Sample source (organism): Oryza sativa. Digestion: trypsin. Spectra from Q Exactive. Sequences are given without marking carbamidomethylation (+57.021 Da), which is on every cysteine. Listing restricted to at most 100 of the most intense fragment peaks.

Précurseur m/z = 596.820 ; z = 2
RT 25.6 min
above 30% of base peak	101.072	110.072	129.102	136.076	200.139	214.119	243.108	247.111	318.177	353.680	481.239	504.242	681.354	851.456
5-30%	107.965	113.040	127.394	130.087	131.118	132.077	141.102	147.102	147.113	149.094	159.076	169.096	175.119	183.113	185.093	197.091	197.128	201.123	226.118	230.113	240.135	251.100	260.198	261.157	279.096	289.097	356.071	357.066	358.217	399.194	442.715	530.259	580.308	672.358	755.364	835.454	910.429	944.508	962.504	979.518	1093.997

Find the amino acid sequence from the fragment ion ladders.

The precursor ion (m/z 596.820, charge 2+) has a neutral mass of 1191.625 Da.

y ions, from the C-terminus, starting at water plus a proton (19.018):
y1 147.113: +128.095 = K
y2 261.157: +114.044 = N
y3 318.177: +57.020 = G
y4 481.239: +163.062 = Y
y5 580.308: +99.069 = V
y6 681.354: +101.046 = T
y8 851.456: +170.102 = tentatively A + V, or G + L/I, order unknown
y9 979.518: +128.062 = Q
Gap from the last y ion to MH+: 213.11 = tentatively G + R, or N + V, order unknown

b fragments, read from the N-terminus, starting with one proton (1.007):
b2 214.119: +213.112 = tentatively G + R, or N + V, order unknown
b4 399.194: +185.075 = tentatively A + N, or G + Q, order unknown

Joining the ladders at b 399.194 and y 851.456: 57.01 = G
Joining the ladders at b 399.194 and y 681.354: 113.09 = L/I

Partial sequence: <gap 213.112>QGLTVYGNK. Mass does not tell L from I, so L stands for either.

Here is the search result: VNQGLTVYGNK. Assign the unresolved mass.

213.112 = VN (calculated 213.111)
Total: 1191.625 Da calculated, 1191.625 Da from the precursor.

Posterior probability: 99%
Annotation: immonium Q 101.072; y1-H2O 129.102; y1-NH3 130.087; immonium Y 136.076; y1 147.113; b2-NH3 197.091; b2 214.119; y2 261.157; y3 318.177; b4 399.194; y4 481.239; y5 580.308; y6 681.354; y8 851.456; y9 979.518